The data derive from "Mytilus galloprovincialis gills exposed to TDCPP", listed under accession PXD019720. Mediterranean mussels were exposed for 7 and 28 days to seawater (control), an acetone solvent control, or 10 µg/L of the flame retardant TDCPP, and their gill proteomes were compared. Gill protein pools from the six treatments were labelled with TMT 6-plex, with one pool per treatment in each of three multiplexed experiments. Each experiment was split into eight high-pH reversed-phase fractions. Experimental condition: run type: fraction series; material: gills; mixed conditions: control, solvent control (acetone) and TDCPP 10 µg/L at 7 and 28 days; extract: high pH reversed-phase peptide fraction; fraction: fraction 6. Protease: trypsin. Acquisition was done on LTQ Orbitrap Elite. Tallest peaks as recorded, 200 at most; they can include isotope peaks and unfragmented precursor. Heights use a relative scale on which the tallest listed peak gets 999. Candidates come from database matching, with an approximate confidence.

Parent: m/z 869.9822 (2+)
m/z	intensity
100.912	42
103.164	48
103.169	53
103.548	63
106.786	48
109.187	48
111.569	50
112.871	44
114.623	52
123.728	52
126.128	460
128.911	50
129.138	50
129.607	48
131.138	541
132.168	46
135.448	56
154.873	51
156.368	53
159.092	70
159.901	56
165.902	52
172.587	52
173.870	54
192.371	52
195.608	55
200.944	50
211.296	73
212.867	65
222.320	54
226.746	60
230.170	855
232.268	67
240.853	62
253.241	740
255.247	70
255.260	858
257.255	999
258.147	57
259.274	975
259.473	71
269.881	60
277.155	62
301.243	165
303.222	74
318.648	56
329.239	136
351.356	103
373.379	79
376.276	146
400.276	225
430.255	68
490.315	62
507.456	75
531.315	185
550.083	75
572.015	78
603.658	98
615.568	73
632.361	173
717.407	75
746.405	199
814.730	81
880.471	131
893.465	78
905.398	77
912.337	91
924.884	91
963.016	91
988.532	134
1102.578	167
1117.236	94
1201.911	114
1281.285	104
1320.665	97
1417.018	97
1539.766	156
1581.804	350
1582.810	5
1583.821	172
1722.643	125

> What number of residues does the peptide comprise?
Number of residues: 11.

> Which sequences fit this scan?
(tmt)-VAMTNIENFNK(tmt)
Estimated probability: 0.99

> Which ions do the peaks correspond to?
{"126.128": "reporter ion", "129.138": "reporter ion", "131.138": "reporter ion", "230.170": "cleaved tag", "301.243": "a1", "329.239": "b1", "376.276": "y1", "400.276": "b2", "490.315": "y2", "531.315": "b3", "632.361": "b4", "746.405": "b5", "880.471": "y5", "988.532": "b7", "1102.578": "b8"}

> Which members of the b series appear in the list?
b1, b2, b3, b4, b5, b7 and b8.

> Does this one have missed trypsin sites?
No missed sites.